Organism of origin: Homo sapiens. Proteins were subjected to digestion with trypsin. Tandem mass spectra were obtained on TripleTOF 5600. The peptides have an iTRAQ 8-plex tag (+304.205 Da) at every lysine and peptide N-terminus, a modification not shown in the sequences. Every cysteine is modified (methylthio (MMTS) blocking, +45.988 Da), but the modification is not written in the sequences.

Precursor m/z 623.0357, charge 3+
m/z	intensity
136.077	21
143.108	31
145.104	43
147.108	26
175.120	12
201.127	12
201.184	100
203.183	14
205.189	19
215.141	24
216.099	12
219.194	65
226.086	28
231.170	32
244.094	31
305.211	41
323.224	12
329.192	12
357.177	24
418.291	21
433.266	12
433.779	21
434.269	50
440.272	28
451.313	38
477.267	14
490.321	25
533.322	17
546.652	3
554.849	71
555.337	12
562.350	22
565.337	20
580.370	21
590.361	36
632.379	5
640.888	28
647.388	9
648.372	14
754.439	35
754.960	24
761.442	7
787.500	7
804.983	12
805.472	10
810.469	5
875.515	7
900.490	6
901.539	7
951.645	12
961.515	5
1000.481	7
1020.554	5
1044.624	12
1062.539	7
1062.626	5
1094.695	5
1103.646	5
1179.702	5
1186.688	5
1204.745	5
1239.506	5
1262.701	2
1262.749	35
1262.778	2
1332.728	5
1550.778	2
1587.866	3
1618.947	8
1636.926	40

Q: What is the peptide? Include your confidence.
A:
- EKLEATINELV	very strong

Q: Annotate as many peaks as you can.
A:
231.170  y2
305.211  intact tag
357.177  internal INE
433.779  b2^2
490.321  b3^2
554.849  b4^2
590.361  b5^2
632.379  b6-NH3^2
640.888  b6^2
754.439  b8^2
810.469  b9-NH3^2
875.515  b10^2
951.645  a3
1179.702  b5
1262.749  b6-H2O
1618.947  b9-H2O
1636.926  b9

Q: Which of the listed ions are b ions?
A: b2, b3, b4, b5, b6, b8, b9 and b10.

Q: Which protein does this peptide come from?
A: Thioredoxin (TXN, P10599), residues 95 to 105.

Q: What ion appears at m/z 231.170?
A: Peak at m/z 231.170, assigned y2: the last 2 residues (LV), charge 1+.